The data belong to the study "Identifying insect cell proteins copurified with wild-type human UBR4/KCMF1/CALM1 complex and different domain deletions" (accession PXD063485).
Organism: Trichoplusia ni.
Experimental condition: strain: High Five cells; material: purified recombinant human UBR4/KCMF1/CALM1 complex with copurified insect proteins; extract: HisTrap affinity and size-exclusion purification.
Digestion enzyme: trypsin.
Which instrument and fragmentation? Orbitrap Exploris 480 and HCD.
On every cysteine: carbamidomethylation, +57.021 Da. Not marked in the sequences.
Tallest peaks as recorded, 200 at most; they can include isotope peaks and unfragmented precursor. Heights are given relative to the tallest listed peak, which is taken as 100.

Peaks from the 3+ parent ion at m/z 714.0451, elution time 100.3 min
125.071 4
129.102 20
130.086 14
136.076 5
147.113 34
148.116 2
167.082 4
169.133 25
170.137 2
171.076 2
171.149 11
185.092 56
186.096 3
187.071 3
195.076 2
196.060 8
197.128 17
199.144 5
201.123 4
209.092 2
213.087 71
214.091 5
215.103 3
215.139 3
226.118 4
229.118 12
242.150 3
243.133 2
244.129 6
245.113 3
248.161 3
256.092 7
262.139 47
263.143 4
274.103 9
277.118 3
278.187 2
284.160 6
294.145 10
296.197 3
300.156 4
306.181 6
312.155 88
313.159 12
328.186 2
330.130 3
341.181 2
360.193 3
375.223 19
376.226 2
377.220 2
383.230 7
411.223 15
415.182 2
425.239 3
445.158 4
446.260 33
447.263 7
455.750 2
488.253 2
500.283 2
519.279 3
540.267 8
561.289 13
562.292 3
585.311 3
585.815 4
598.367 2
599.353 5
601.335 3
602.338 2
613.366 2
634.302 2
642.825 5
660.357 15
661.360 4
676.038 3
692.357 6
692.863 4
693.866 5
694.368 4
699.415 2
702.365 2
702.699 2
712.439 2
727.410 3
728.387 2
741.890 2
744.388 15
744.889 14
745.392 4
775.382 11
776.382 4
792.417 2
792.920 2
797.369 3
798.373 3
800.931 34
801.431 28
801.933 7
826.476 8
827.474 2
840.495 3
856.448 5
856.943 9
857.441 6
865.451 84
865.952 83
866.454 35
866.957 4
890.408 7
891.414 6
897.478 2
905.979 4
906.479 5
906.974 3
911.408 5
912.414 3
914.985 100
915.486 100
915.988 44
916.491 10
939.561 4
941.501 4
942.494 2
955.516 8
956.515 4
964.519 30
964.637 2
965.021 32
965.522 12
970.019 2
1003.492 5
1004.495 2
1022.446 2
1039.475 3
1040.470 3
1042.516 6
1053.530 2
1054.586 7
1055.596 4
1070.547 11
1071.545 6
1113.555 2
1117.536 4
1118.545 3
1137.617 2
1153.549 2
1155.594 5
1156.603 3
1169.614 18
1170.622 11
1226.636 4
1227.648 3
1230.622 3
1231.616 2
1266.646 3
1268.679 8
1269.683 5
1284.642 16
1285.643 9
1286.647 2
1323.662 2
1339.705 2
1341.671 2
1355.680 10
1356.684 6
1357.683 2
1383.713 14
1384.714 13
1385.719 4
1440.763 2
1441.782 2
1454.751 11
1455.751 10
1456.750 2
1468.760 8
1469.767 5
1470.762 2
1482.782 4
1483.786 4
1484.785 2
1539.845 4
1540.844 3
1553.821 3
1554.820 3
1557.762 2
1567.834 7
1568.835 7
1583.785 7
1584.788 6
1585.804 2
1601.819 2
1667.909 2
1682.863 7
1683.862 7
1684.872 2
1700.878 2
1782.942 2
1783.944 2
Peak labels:
| m/z | ion |
|---|---|
| 129.102 | y1-H2O |
| 130.086 | y1-NH3 |
| 147.113 | y1 |
| 148.116 | y1 M+1 |
| 169.133 | int PV-CO |
| 170.137 | int PV-CO M+1 |
| 171.149 | int VV-CO |
| 185.092 | a2 |
| 186.096 | a2 M+1 |
| 187.071 | int DA |
| 195.076 | b2-H2O |
| 197.128 | int PV |
| 199.144 | int VV |
| 201.123 | int VE-CO |
| 213.087 | b2 |
| 214.091 | b2 M+1 |
| 215.103 | int DV |
| 215.139 | int IT |
| 229.118 | int VE |
| 243.133 | int EI |
| 244.129 | y2-H2O |
| 245.113 | y2-NH3 |
| 262.139 | y2 |
| 263.143 | y2 M+1 |
| 284.160 | a3 |
| 294.145 | b3-H2O |
| 296.197 | int PVV |
| 300.156 | int DAL |
| 312.155 | b3 |
| 313.159 | b3 M+1 |
| 328.186 | int VVE |
| 330.130 | int DDV |
| 375.223 | y3 |
| 376.226 | y3 M+1 |
| 383.230 | a4 |
| 411.223 | b4 |
| 415.182 | int DALD |
| 425.239 | int PVVE |
| 445.158 | int DDVD |
| 446.260 | y4 |
| 447.263 | y4 M+1 |
| 455.750 | b8²⁺ |
| 500.283 | int EITR |
| 540.267 | b5 |
| 561.289 | y5 |
| 562.292 | y5 M+1 |
| 660.357 | y6 |
| 661.360 | y6 M+1 |
| 693.866 | y12²⁺ |
| 694.368 | y12²⁺ M+1 |
| 744.388 | y13²⁺ |
| 744.889 | y13²⁺ M+1 |
| 745.392 | y13²⁺ M+2 |
| 775.382 | y7 |
| 776.382 | y7 M+1 |
| 792.417 | y14-NH3²⁺ |
| 792.920 | y14-NH3²⁺ M+1 |
| 800.931 | y14²⁺ |
| 801.431 | y14²⁺ M+1 |
| 801.933 | y14²⁺ M+2 |
| 856.448 | y15-H2O²⁺ |
| 856.943 | y15-NH3²⁺ |
| 857.441 | y15-NH3²⁺ M+1 |
| 865.451 | y15²⁺ |
| 865.952 | y15²⁺ M+1 |
| 866.454 | y15²⁺ M+2 |
| 866.957 | y15²⁺ M+3 |
| 890.408 | y8 |
| 891.414 | y8 M+1 |
| 905.979 | y16-H2O²⁺ |
| 906.479 | y16-H2O²⁺ M+1 |
| 906.974 | y16-H2O²⁺ M+2 |
| 914.985 | y16²⁺ |
| 915.486 | y16²⁺ M+1 |
| 915.988 | y16²⁺ M+2 |
| 916.491 | y16²⁺ M+3 |
| 955.516 | y17-H2O²⁺ |
| 964.519 | y17²⁺ |
| 965.021 | y17²⁺ M+1 |
| 965.522 | y17²⁺ M+2 |
| 1003.492 | y9 |
| 1004.495 | y9 M+1 |
| 1117.536 | y10 |
| 1118.545 | y10 M+1 |
| 1137.617 | b10 |
| 1230.622 | y11 |
| 1231.616 | y11 M+1 |
Hits:
1) DPVVEITRLNLDDVDALDK - 99%
Chemical formula: C92H154N24O34 | Calculated monoisotopic mass: 2139.1059 Da | Precursor mass error: +3.5 ppm | Explained intensity: 73% | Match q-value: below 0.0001 | From protein: Inner centromere protein A isoform X1 (LOC113502905, A0A7E5WIE1) | Position in protein: 380-398 | Species: Trichoplusia ni | Observed mass: 2139.113 Da | Stretches of unproven order: D1-P2